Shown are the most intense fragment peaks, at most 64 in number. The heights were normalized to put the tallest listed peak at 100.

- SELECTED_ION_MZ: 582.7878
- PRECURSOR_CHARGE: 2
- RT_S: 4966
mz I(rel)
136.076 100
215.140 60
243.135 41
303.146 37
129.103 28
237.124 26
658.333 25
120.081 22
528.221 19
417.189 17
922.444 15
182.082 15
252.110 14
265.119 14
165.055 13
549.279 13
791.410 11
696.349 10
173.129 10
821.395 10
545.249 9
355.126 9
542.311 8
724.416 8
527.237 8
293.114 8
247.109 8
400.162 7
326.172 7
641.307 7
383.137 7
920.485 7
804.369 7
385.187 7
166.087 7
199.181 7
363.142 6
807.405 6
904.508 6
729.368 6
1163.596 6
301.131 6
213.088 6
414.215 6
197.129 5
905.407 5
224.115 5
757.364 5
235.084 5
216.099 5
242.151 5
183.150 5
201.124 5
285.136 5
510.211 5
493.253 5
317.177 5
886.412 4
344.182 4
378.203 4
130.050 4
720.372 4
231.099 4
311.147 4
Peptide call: LETYLQNHF
Posterior probability: 99%
Competing matches: nothing close
PTMs: none
Molecular formula: C54H77N13O16
Bonds covered: 7 of 8
Protein match: Terminal nucleotidyltransferase 5C (TENT5C, Q5VWP2)
Precursor neutral mass: 1163.561 Da
Peak assignments:
mz,ion
166.087,y1
303.146,y2
417.189,y3
545.249,y4
658.333,y5
821.395,y6
922.444,y7
243.135,b2
344.182,b3
285.136,y2-H2O
400.162,y3-NH3
527.237,y4-H2O
528.221,y4-NH3
641.307,y5-NH3
804.369,y6-NH3
326.172,b3-H2O
215.140,a2
213.088,ET-H2O internal
224.115,NH-CO internal
231.099,ET internal
237.124,TY-CO internal
242.151,LQ internal
247.109,TY-H2O internal
252.110,NH internal
265.119,TY internal
378.203,TYL internal
493.253,LQNH internal
120.081,Imm-F
136.076,Imm-Y

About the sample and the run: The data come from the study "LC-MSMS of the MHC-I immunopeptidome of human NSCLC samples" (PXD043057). The material is from Homo sapiens. Proteogenomic study of the MHC class I immunopeptidome of primary non-small cell lung cancer tumors, using sample-specific RNA-seq databases to identify MHC I-associated peptides and classify them as mutated or unmutated tumor antigens. All runs are tumor samples from individual patients, some injected twice, with no treatment or control groups. No enzymatic digestion preceded the measurement of these peptides. The mass spectrometer used for acquisition was orbitrap.